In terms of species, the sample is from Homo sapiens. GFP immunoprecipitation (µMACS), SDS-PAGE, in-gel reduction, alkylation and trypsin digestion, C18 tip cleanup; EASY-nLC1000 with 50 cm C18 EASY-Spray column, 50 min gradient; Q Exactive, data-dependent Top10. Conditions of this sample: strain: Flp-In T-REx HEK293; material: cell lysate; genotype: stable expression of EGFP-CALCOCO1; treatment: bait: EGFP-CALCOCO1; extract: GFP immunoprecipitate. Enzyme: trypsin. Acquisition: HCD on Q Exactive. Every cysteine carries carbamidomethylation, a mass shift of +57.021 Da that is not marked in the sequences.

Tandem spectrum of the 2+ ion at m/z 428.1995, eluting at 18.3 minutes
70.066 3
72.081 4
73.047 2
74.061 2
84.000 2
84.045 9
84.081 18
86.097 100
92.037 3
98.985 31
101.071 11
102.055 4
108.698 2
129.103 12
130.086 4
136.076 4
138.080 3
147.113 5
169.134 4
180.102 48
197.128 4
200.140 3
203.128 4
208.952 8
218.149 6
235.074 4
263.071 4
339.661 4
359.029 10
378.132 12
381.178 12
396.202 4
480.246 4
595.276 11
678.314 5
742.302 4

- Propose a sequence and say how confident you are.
  LM[Oxidation]DVM[Dioxidation]AK
Estimated confidence: strong

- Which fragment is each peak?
  86.097: imm L/I
84.081: imm K-NH3
129.103: y1-H2O
378.132: internal DVM[Dioxidation]
381.178: y3
595.276: y5
218.149: y2
678.314: y6-CH4SO
147.113: y1
396.202: p-CH4SO 2+
480.246: y4
197.128: b2-CH4SO
72.081: imm V
742.302: y6
263.071: internal M[Oxidation]D
235.074: internal M[Dioxidation]A
130.086: y1-NH3
200.140: y2-H2O

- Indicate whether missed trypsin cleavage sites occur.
  Missed sites: 0.

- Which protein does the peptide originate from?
  Splicing factor 3A subunit 3 (SF3A3, Q12874), residues 18 to 24.

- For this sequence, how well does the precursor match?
  Calculated m/z: 428.2012; error: -3.9 ppm.

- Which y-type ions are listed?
  y1, y2, y3, y4, y5 and y6.